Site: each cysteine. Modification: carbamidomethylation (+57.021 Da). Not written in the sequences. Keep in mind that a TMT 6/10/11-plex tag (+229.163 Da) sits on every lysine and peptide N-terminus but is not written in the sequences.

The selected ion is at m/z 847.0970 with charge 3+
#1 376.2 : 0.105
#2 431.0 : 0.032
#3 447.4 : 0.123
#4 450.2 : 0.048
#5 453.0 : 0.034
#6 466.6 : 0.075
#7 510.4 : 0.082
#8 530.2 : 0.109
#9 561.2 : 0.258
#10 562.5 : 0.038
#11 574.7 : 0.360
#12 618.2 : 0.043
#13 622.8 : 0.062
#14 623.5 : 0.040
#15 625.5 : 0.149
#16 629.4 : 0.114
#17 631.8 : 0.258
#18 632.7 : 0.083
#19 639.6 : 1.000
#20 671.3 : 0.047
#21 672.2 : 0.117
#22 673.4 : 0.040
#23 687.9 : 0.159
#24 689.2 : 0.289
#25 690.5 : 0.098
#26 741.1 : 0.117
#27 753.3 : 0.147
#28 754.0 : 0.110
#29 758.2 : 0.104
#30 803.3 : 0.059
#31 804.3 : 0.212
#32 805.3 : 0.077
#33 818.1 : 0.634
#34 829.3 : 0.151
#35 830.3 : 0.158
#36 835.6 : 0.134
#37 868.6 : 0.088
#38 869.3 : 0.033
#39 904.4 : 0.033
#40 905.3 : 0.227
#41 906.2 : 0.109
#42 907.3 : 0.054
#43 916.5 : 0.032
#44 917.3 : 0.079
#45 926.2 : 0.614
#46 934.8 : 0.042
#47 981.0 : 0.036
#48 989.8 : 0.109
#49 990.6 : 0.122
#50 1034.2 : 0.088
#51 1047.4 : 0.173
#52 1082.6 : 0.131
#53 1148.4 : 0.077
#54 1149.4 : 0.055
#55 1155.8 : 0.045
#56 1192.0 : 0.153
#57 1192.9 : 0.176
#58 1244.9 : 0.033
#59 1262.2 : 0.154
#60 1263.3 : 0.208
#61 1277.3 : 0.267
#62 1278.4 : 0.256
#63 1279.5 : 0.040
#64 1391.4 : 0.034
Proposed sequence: KSEESEEPMETDQNAK [99%]
PTMs: only the fixed ones
Formula: C97[13C]12H178N23[15N]3O40S
Theoretical neutral mass: 2538.2728 Da
Explained intensity: 60%
Backbone bonds with an ion: 13 of 15
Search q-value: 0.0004
Measured neutral mass: 2538.269 Da
Specificity: one end was not made by the enzyme
Annotation:
ion	m/z
b7++	639.6
b10++	818.1
b12++	926.2
b6++	574.7
y4	689.2
y3	561.2
y9++	631.8
y6	905.3
y5	804.3
b14++	1047.4
b8++	687.9
b9++	753.3
b15++	1082.6
y4-NH3	672.2
y6 M+1	906.2
b13++	989.8
y1	376.2
b5++	510.4
y5 M+1	805.3
b4++	466.6
y9-H2O++	622.8
b3	803.3
y4-H2O	671.3
y4-NH3 M+1	673.4
y6++	453.0
y10	1391.4
a4	904.4
y13++	869.3

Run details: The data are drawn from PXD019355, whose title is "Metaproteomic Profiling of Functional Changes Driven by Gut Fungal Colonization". The sample was taken from Mus musculus. Proteins were digested with trypsin. Acquisition: CID on Orbitrap Fusion Lumos. Fragment m/z values are accurate only to about 0.5.